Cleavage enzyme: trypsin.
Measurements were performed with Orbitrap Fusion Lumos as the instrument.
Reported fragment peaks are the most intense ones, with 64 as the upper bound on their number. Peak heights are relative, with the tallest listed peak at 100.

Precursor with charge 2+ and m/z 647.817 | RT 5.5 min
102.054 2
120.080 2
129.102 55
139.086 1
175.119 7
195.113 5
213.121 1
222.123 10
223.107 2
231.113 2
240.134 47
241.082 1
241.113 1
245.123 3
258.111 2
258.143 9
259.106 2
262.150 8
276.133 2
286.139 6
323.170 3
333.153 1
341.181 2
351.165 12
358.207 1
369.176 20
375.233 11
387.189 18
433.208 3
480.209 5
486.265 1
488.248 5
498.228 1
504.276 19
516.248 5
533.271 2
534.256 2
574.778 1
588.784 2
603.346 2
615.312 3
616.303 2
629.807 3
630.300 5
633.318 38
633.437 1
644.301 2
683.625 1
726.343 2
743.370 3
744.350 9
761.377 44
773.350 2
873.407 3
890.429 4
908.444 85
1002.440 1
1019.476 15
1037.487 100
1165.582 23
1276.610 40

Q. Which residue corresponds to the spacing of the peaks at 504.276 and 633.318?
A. Observed 129.042, residue mass 129.043, matched to glutamate (E).

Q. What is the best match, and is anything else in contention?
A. EKEFQEELSR [0.99]

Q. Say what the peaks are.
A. y8 (1037.49); y7 (908.44); b2-H2O (240.13); y6 (761.38); y5 (633.32); y9 (1165.58); b3-H2O (369.18); y4 (504.28); b3 (387.19); y8-H2O (1019.48); y3 (375.23); y6-NH3 (744.35); b2 (258.14); y2 (262.15); y1 (175.12); b4-H2O (516.25); y7-H2O (890.43); y6-H2O (743.37); y2-NH3 (245.12); y5-H2O (615.31); a1 (102.05); b4 (534.26); imm. F (120.08); int KEFQ (533.27); int FQ (276.13); b6-H2O (773.35); b5-H2O (644.30); y4-H2O (486.27); y9-NH3(2+) (574.78); y3-NH3 (358.21)

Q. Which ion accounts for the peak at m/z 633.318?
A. The ion observed at m/z 633.318 is y5. It represents the last 5 residues (EELSR), charge 1+.

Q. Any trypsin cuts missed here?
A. 1 (after K2).

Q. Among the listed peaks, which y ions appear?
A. y1, y2, y3, y4, y5, y6, y7, y8 and y9.

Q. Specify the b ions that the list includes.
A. b2, b3 and b4.